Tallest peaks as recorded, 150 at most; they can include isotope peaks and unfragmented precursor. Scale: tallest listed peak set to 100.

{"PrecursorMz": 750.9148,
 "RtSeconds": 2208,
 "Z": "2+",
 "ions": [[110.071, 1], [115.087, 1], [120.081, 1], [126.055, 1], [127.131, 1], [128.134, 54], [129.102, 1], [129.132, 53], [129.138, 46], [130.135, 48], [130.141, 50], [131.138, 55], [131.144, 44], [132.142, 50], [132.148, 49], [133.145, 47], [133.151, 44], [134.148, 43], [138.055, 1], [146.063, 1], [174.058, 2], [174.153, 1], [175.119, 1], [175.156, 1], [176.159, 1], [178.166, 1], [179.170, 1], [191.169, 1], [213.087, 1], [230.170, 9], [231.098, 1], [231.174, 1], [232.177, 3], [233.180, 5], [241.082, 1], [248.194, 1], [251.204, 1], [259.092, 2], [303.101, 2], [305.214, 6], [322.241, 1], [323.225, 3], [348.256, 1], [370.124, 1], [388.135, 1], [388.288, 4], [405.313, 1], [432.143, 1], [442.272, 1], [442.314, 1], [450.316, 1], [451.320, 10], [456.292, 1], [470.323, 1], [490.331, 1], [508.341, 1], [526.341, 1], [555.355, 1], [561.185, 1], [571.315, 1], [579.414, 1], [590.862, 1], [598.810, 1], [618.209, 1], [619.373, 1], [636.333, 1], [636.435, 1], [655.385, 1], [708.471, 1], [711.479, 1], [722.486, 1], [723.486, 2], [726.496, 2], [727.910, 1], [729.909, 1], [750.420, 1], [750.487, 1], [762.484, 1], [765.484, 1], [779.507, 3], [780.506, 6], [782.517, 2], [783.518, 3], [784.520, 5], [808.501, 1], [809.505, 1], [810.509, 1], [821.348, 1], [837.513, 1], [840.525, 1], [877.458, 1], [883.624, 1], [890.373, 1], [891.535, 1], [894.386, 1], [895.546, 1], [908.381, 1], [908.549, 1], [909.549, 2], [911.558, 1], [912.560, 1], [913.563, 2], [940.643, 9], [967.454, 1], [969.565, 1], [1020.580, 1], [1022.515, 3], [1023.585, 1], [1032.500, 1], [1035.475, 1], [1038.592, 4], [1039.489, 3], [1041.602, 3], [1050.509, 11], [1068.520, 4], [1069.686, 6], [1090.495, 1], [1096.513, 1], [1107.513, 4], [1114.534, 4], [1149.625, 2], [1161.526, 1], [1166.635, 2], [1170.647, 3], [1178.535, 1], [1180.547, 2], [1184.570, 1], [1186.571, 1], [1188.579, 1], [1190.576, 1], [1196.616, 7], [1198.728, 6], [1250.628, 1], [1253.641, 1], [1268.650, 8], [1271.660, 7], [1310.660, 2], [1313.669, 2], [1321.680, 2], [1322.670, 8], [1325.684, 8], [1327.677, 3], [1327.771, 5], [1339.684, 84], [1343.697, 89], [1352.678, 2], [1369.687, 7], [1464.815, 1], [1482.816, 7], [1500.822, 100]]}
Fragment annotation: y(1)+ = 451.320, y(2)+ = 883.624, y(3)+ = 940.643, y(4)+ = 1069.686, y(5)+ = 1198.728, y(6)+ = 1327.771, b(1)+ = 174.058, b(2)+ = 303.101, b(3)+ = 432.143, b(4)+ = 561.185, b(5)+ = 618.209, b(6)+ = 1050.509, y(4)-H2O++ = 526.341, y(5)-H2O++ = 590.862, y(6)-H2O++ = 655.385, b(6)-H2O+ = 1032.500, a(1)+ = 146.063, a(6)+ = 1022.515, precursor+ = 1500.822, tag ion = 305.214, reporter ion = 127.131, reporter ion = 128.134, reporter ion = 129.132, reporter ion = 129.138, reporter ion = 130.135, reporter ion = 130.141, reporter ion = 131.138, reporter ion = 131.144, reporter ion = 132.142, reporter ion = 132.148, reporter ion = 133.145, reporter ion = 133.151, reporter ion = 134.148
Candidate: (+42.01)-MEEEGK(+304.21)K(+304.21) (prob. 0.90)
Calculated monoisotopic mass: 1499.8151 Da | Precursor error: -0.0 ppm | Bond coverage: 6 of 6 | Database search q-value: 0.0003

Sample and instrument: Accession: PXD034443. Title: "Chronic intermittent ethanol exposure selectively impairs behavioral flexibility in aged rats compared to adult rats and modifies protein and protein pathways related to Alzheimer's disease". The sample derives from Rattus norvegicus. Recorded for this sample: material: hippocampus; time: aged (70 weeks old at start); tmt mix: ethanol gavage and water gavage rats; fraction: 15. Enzyme: trypsin. Data acquired on Q Exactive HF.